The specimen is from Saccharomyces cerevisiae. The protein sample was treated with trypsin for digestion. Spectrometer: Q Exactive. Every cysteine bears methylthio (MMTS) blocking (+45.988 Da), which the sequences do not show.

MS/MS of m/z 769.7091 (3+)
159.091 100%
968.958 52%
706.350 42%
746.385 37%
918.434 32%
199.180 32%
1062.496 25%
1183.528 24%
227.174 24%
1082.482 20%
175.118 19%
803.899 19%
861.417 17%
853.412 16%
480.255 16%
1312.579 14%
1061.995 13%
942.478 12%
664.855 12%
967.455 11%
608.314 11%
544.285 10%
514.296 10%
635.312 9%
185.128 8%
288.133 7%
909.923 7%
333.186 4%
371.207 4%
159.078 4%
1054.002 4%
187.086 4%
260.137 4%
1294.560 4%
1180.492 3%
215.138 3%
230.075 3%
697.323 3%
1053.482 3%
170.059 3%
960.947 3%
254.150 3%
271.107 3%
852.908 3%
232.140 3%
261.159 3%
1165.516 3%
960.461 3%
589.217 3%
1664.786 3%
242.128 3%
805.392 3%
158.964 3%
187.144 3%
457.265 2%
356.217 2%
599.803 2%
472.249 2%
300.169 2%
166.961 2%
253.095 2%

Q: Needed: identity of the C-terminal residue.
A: R = arginine.

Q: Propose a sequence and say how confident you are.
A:
- ALWTNDDYLQQPARPSFER: 0.99

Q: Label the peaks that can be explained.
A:
mz,ion
159.091,immonium W
175.118,y1
185.128,b2
230.075,int(ND)
260.137,int(WT-CO)
288.133,int(WT)
300.169,int(LW)
371.207,b3
472.249,b4
480.255,y8 2+
544.285,y9 2+
599.803,y10-NH3 2+
608.314,y10 2+
635.312,y5
664.855,y11 2+
746.385,y12 2+
803.899,y13 2+
861.417,y14 2+
909.923,y15-NH3 2+
918.434,y15 2+
942.478,y8-NH3
968.958,y16 2+
1053.482,y17-NH3 2+
1061.995,y17 2+
1062.496,y17 2+ iso1

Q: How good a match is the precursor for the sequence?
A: Theoretical m/z = 769.7099, thus error = -1.1 ppm.

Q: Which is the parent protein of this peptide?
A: Rab GDP-dissociation inhibitor (GDI1, P39958), residues 198 to 216.

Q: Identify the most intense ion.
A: It is immonium W at m/z 159.091: the immonium ion of tryptophan.

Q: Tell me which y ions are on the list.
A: y1, y5, y8, y9, y10, y11, y12, y13, y14, y15, y16 and y17.